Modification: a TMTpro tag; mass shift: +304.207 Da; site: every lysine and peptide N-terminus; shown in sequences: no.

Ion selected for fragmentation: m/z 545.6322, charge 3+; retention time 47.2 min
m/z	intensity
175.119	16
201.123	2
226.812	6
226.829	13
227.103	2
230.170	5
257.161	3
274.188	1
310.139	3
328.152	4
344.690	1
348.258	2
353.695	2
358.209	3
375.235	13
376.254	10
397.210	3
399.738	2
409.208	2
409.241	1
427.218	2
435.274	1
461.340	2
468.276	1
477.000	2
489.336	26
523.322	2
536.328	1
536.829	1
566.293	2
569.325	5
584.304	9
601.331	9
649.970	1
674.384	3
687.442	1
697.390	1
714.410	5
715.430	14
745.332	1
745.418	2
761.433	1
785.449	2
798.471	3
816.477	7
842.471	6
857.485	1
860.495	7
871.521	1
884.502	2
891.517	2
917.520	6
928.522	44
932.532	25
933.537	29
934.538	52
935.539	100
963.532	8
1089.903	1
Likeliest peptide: YTHSPAEVASLR
Certainty: 90%
Modified residues: only the fixed ones; Calculated mass: 1633.8749 Da; Explained intensity: 13%; Bonds covered: 8 of 11; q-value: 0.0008
Interpreted peaks:
175.12 y(1)+
375.24 y(3)+
674.38 y(6)+
745.42 y(7)+
842.47 y(8)+
584.30 y(11)++
468.28 b(1)+
569.33 b(2)+
353.70 b(3)++
397.21 b(4)++
358.21 y(3)-NH3+
344.69 b(3)-H2O++

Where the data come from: Cleavage enzyme: trypsin. MS used: Orbitrap Fusion Lumos.